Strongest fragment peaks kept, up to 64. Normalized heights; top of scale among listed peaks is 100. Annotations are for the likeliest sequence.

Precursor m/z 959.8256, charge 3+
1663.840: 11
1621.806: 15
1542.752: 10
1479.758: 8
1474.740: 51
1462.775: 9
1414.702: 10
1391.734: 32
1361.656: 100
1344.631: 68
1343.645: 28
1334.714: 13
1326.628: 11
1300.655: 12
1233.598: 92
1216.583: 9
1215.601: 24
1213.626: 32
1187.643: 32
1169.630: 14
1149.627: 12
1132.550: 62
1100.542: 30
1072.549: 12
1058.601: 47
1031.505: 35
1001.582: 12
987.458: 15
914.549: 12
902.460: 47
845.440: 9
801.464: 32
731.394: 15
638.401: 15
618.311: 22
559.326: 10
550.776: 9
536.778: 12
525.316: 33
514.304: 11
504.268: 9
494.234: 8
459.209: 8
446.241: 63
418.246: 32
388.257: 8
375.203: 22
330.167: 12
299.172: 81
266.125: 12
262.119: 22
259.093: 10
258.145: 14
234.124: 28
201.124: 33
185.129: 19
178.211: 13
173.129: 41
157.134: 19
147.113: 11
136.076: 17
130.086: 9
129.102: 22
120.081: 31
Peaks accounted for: {"147.113": "y1", "388.257": "y3", "525.316": "y4", "638.401": "y5", "801.464": "y6", "914.549": "y7", "1001.582": "y8", "1058.601": "y9", "1187.643": "y10", "1334.714": "y11", "1391.734": "y12", "1462.775": "y13", "1663.840": "y15", "201.124": "b2", "330.167": "b3", "459.209": "b4", "987.458": "b8", "494.234": "b8++", "1100.542": "b9", "550.776": "b9++", "1213.626": "b10", "1300.655": "b11", "1414.702": "b12", "1542.752": "b14", "129.102": "y1-H2O", "130.086": "y1-NH3", "1169.630": "y10-H2O", "1149.627": "b10-CH4SO", "173.129": "a2", "1072.549": "a9", "258.145": "int GSI", "120.081": "F immonium", "136.076": "Y immonium"}
Peptide call: SLEEPM[Oxidation]RQIISNAGFEGSIYIHQIK picked at isotope +1 [90%]
PTMs: oxidation on M6; Theoretical neutral mass: 2875.4538 Da; Intensity explained: 39%; Bond coverage: 19 of 24; Observed mass: 2876.455 Da (M+1 peak)

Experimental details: Origin (species): Borreliella burgdorferi. Conditions of this sample: run type: fraction series; strain: B31-5A4; extract: total proteome, high pH reversed-phase fractionation; fraction: fraction 11.